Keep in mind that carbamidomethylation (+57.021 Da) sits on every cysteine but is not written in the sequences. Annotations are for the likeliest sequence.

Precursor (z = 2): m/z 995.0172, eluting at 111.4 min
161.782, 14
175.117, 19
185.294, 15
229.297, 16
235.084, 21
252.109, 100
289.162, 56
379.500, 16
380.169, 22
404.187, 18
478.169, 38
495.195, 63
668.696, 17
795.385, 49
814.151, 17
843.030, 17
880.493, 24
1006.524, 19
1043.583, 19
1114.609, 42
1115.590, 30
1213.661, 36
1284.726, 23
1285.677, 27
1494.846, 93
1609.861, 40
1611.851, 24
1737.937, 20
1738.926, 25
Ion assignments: 175.117 is y1 +R, 289.162 is y2 +N, 404.187 is y3 +D, 880.493 is y7, 1043.583 is y8 +Y, 1114.609 is y9 +A, 1213.661 is y10 +V, 1284.726 is y11 +A, 1494.846 is y13 +PL, 1609.861 is y14 +D, 1737.937 is y15 +Q, 252.109 is b2 +NH, 380.169 is b3 +Q, 495.195 is b4 +D, 235.084 is b2-NH3, 478.169 is b4-NH3
Rank 1: NHQDPLAVAYHLIIDNR
How sure: 99%
Next best: -
Chemical formula: C88H137N27O26 | Bonds covered: 11 of 16 | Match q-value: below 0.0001 | Species: Homo sapiens | Precursor neutral mass: 1988.020 Da | Residues the ladder does not order: N1-H2, P5-L6, H11-I14

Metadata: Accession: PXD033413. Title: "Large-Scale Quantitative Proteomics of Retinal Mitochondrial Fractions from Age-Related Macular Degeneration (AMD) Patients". Species of origin: Homo sapiens. The sample: material: retinal pigment epithelium, organelle-enriched fraction; clinical group: no AMD (Minnesota Grading System stage 1). The enzyme used for digestion was trypsin. Instrument used: Orbitrap Fusion Lumos.